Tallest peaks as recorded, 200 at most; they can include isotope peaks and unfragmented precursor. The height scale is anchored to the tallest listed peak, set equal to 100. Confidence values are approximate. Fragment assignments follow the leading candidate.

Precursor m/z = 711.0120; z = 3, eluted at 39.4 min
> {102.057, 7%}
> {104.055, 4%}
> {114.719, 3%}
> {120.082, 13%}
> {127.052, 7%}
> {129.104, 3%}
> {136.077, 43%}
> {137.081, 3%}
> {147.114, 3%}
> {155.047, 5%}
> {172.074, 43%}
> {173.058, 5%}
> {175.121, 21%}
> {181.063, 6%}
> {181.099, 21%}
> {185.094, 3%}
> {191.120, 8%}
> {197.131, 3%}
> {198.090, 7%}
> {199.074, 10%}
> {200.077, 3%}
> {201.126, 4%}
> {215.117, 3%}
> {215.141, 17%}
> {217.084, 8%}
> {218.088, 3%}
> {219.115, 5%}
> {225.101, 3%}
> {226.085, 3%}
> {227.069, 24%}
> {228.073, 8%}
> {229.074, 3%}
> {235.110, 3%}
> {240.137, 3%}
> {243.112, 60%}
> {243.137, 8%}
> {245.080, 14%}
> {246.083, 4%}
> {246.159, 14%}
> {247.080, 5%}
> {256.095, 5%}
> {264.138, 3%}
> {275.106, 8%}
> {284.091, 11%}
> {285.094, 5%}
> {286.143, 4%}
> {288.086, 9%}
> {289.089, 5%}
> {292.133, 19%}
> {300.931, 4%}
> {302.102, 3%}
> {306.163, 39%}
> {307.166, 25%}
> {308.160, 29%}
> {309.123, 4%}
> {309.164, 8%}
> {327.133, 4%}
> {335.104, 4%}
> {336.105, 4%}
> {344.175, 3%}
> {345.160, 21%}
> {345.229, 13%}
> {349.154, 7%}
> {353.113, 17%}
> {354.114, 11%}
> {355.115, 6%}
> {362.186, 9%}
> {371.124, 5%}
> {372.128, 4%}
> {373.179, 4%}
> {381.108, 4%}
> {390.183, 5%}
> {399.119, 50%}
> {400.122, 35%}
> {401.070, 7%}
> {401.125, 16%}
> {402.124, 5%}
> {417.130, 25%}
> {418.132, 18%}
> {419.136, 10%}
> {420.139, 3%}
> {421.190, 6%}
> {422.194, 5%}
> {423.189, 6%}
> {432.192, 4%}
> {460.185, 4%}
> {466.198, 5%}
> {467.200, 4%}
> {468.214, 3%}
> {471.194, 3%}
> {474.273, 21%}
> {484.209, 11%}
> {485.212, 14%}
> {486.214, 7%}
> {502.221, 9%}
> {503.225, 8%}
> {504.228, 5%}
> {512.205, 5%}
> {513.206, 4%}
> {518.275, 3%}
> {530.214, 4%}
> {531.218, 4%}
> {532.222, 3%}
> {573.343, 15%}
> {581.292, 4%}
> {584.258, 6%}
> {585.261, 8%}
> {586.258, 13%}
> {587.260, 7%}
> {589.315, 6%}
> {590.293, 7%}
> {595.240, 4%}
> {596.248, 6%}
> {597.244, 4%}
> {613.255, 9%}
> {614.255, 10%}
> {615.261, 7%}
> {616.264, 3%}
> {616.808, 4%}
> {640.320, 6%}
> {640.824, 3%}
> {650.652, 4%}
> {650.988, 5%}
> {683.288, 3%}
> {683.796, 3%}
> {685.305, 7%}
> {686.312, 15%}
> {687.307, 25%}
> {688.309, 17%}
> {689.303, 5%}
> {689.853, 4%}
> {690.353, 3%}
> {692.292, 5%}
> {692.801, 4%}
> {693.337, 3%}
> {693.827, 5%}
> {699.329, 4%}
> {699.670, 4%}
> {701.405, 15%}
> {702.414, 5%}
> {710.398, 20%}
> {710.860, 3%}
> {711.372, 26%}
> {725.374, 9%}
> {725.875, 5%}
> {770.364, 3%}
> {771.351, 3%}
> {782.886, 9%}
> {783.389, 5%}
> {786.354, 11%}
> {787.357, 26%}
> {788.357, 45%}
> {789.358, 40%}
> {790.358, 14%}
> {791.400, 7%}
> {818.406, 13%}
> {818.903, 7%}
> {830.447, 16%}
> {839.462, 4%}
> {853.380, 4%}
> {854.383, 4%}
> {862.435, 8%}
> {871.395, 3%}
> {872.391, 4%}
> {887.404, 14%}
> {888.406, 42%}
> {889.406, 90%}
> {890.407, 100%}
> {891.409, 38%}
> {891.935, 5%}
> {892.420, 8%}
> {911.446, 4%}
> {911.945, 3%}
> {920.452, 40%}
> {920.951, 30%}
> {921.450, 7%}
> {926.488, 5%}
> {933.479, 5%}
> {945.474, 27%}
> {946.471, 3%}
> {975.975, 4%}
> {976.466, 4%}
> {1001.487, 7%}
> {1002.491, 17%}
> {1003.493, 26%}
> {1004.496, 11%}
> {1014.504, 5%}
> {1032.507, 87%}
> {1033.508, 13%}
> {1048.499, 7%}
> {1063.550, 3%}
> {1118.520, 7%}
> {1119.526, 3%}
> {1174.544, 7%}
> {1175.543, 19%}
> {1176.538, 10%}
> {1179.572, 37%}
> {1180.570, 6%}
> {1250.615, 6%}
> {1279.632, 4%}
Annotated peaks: y1 175.121, y4 518.275, y5 589.315, y7 839.462, y8 926.488, y9 1063.550, y11 1279.632, y11^2+ 640.320, y12^2+ 689.853, y13^2+ 725.374, y14^2+ 782.886, y15^2+ 818.406, y16^2+ 891.935, y17^2+ 920.452, b2 292.133, b3 349.154, y17-H2O^2+ 911.446, y18-NH3^2+ 975.975, b2-NH3 275.106, a2 264.138, imm(E) 102.057, imm(F) 120.082, imm(Y) 136.077, imm(Y) isotope 137.081, y11^2+ isotope 640.824, y12^2+ isotope 690.353, y13^2+ isotope 725.875, y14^2+ isotope 783.389, y15^2+ isotope 818.903, y17-H2O^2+ isotope 911.945, y17^2+ isotope 920.951, y17^2+ 2nd isotope 921.450
Proposed peptide: YQGFADAVSEHSHLATQNR [highly likely, 90%]
Mods: none; Molecular formula: C91H135N29O31; Calculated monoisotopic mass: 2129.9879 Da; Explained intensity: 14%; Backbone bonds with an ion: 13 of 18; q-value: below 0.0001; Protein: LacI family DNA-binding transcriptional regulator (KII88_01885, A0AB35FXQ3)
Likely also present: GNAFSDEQVEVAR (2+, m/z 711.34): b2 172.074, b3 243.112, y2 246.159, y3 345.229, b4 390.183, y4 474.273, y5 573.343, y6 701.405, y7 830.447, y8 945.474, y9 1032.507, b11 1176.538, y10 1179.572, y11 1250.615

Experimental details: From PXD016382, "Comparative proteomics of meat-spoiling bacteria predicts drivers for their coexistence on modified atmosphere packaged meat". Recorded for this sample: material: bacterial cells; medium: meat simulation medium; time: exponential growth phase. The digest was prepared with trypsin. Acquisition details: instrument Q Exactive HF-X, fragmentation HCD.